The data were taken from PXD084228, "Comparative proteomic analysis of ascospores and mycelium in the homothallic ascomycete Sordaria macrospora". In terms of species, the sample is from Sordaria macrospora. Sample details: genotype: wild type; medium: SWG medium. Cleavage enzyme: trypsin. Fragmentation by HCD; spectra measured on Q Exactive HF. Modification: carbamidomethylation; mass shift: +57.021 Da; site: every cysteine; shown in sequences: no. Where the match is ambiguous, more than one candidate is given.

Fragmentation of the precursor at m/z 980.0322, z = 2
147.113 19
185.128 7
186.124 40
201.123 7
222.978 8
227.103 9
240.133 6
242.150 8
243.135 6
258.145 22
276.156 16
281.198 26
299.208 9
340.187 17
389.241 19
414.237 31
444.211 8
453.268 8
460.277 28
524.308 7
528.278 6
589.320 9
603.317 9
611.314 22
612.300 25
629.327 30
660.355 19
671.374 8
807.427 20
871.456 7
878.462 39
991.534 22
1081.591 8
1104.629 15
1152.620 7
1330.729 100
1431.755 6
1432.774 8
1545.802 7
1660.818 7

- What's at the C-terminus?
  Lysine (K).

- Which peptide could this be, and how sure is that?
  GKLDNTPELIAFAEALEK
Estimated probability: 0.99

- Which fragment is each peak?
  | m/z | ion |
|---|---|
| 147.113 | y1 |
| 185.128 | IA internal |
| 186.124 | b2 |
| 227.103 | PE internal |
| 243.135 | EL internal |
| 258.145 | y2-H2O |
| 276.156 | y2 |
| 281.198 | b3-H2O |
| 299.208 | b3 |
| 340.187 | PEL internal |
| 389.241 | y3 |
| 414.237 | b4 |
| 444.211 | LDNT internal |
| 453.268 | PELI internal |
| 460.277 | y4 |
| 524.308 | PELIA internal |
| 528.278 | b5 |
| 589.320 | y5 |
| 611.314 | b6-H2O |
| 612.300 | b6-NH3 |
| 629.327 | b6 |
| 660.355 | y6 |
| 671.374 | PELIAF internal |
| 807.427 | y7 |
| 878.462 | y8 |
| 1081.591 | b10 |
| 1104.629 | y10 |
| 1152.620 | b11 |
| 1330.729 | y12 |

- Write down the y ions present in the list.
  y1, y2, y3, y4, y5, y6, y7, y8, y10 and y12.

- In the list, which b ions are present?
  b2, b3, b4, b5, b6, b10 and b11.

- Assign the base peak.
  mz=1330.729; ion=y12; description=the last 12 residues (PELIAFAEALEK), charge 1+

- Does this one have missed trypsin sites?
  1, located after K2.